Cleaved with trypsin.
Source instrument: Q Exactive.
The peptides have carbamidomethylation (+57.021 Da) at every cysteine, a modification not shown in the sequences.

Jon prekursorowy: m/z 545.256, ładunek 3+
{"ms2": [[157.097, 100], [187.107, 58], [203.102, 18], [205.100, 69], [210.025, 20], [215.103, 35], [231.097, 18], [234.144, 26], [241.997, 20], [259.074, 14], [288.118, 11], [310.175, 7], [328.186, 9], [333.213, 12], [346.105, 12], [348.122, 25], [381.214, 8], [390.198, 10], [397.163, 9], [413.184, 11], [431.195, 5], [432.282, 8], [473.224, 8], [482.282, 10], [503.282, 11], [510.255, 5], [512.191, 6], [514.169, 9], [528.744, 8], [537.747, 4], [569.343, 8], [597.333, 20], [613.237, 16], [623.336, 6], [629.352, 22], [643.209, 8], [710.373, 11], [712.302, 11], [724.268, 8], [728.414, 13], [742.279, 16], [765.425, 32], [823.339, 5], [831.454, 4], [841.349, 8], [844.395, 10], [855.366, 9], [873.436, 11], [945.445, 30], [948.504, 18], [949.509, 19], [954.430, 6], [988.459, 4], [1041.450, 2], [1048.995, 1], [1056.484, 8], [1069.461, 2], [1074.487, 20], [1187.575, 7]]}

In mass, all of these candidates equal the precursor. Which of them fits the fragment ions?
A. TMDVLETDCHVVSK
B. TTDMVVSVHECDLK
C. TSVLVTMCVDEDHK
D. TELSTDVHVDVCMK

Answer: A
Matched fragment ions of the b and y series: 11 for A, 1 for B, 0 for C and 1 for D.

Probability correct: 99%
Interpreted peaks:
234.144	y2+
333.213	y3+
432.282	y4+
569.343	y5+
844.395	y7+
945.445	y8+
473.224	y8++
1074.487	y9+
537.747	y9++
1187.575	y10+
348.122	b3+
1056.484	y9-H2O+
528.744	y9-H2O++
205.100	a2+
328.186	int DVL
397.163	int CHV
512.191	int DCHV
514.169	int TDCH